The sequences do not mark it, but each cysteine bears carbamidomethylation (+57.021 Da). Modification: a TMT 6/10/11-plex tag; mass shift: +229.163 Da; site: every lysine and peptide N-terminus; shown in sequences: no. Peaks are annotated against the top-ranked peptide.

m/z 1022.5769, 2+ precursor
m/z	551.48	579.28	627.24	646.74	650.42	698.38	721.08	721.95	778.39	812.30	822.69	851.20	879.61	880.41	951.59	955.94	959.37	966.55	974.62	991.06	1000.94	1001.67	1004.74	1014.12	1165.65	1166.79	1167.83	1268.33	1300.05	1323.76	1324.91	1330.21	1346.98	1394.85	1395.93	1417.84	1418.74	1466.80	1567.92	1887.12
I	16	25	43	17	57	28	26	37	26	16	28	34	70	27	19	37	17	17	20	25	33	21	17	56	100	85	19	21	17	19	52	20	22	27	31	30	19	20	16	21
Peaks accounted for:
  627.24 y5
  698.38 y6
  1165.65 y10
  1323.76 y12
  1394.85 y13
  579.28 b3
  650.42 b4
  778.39 b6
  879.61 b7
  1417.84 b12
  551.48 a3
  1166.79 y10 13C
  1418.74 b12 13C
Possible sequences:
* TFTAAGTPAWIAPEILR (confidence 90%)
Modifications: only the fixed ones; Chemical formula: C93[13C]4H151N22[15N]O25; Mass error: +1.8 ppm; Taxon: Paratrimastix pyriformis

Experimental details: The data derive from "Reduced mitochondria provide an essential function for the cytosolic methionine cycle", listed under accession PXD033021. The specimen is from Paratrimastix pyriformis. Recorded for this sample: material: cells; tmt channels: differential centrifugation subcellular fractions (LOPIT). The digestion used trypsin. Run on Orbitrap Fusion, fragmented with CID. Fragment tolerance: 0.5 m/z.